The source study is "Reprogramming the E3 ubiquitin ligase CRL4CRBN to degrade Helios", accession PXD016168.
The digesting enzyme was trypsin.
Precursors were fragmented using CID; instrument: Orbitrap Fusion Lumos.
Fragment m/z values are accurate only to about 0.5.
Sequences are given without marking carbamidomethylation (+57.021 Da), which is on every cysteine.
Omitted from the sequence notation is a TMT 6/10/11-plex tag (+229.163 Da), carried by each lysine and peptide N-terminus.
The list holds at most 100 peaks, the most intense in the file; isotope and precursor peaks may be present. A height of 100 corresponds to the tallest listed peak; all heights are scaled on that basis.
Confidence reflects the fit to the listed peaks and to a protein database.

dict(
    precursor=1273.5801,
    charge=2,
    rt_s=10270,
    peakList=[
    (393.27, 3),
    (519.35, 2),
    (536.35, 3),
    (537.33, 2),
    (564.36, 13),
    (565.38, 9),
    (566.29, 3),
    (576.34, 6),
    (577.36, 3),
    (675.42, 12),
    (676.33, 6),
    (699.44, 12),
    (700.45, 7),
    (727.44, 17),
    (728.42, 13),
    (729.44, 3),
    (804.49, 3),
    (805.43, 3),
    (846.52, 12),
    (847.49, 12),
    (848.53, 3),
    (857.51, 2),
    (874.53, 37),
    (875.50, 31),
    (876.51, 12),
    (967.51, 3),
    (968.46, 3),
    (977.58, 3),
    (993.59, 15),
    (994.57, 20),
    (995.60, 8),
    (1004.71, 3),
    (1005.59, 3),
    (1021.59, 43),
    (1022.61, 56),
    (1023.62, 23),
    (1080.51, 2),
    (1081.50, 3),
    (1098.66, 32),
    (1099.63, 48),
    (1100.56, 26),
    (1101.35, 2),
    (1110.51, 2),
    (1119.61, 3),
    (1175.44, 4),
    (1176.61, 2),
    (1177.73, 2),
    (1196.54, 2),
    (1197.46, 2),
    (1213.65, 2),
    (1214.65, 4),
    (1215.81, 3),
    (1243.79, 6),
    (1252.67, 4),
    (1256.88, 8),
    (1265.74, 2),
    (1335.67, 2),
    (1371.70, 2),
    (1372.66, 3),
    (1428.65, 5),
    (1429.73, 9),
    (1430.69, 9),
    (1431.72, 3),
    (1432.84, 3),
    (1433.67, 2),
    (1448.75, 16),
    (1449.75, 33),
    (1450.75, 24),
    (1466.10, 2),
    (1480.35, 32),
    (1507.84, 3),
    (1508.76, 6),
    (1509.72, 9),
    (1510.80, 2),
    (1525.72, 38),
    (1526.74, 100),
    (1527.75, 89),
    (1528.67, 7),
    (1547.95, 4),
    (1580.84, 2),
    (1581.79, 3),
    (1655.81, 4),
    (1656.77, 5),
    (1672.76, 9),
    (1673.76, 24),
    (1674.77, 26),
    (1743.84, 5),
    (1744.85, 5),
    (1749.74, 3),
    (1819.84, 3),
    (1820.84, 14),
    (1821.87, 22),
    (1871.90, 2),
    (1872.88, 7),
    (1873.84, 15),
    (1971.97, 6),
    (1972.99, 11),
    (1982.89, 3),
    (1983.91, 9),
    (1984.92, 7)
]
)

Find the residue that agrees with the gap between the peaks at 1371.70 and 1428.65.
Difference 56.95, in line with glycine (G) (residue mass 57.02).

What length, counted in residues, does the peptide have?
The peptide has 21 residues.

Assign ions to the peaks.
519.35: y5, 576.34: y6, 675.42: y7, 804.49: y8, 967.51: y9, 1098.66: y10, 1213.65: y11, 1371.70: y13, 1428.65: y14, 1525.72: y15, 1672.76: y16, 1819.84: y17, 1982.89: y18, 393.27: b1, 564.36: b3, 727.44: b4, 874.53: b5, 1021.59: b6, 1448.75: b11, 1871.90: b14, 1080.51: y10-H2O, 1081.50: y10-NH3, 1196.54: y11-NH3, 1252.67: y12-H2O, 1508.76: y15-NH3, 1655.81: y16-NH3, 857.51: b5-NH3, 536.35: a3, 699.44: a4, 846.52: a5, 993.59: a6, 577.36: y6+i, 676.33: y7+i, 1656.77: y16-NH3+i

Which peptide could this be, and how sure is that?
YGNYFFPGTGDMYEVGAESGR
Match probability: 0.99

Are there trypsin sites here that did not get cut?
Missed sites: 0.

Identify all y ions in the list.
y5, y6, y7, y8, y9, y10, y11, y13, y14, y15, y16, y17 and y18.